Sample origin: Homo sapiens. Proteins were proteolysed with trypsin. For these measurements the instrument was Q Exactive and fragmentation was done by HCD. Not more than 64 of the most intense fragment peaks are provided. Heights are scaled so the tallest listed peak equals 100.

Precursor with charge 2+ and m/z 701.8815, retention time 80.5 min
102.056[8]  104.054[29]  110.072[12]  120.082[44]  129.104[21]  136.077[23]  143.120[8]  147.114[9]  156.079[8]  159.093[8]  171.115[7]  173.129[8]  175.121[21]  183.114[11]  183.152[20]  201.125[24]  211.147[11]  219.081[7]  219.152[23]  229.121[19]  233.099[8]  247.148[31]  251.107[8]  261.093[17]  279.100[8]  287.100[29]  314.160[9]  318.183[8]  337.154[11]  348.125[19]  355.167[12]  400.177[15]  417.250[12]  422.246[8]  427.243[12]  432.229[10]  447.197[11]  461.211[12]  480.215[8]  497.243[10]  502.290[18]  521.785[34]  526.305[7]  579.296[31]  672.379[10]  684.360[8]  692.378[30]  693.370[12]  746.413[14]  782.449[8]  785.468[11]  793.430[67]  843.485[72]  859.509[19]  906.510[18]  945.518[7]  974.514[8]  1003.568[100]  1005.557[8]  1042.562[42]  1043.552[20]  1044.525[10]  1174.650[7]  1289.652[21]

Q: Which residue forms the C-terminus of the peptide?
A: It is lysine (K).

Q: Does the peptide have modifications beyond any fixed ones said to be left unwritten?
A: No, none to report.

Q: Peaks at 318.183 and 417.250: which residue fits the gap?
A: Observed 99.067, residue mass 99.068, matched to valine (V).

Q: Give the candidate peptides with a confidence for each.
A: ISMEVPVMVVNGK, probability 90%

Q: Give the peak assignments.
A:
y(1) +K 147.114
y(3) +NG 318.183
y(4) +V 417.250
y(8) 843.485
y(8)++ 422.246
b(2) +IS 201.125
b(4) +ME 461.211
y(1)-H2O 129.104
b(2)-H2O 183.114
b(3)-H2O 314.160
a(2) 173.129
precursor-NH3++ 693.370
int(SME) 348.125
int(VPVM) 427.243
int(SMEV) 447.197
E immonium 102.056
M immonium 104.054

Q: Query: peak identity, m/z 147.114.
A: Ion y(1) is the peak at m/z 147.114: the last residue (K), charge 1+.

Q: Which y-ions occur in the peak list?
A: y1, y3, y4 and y8.

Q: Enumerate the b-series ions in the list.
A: b2 and b4.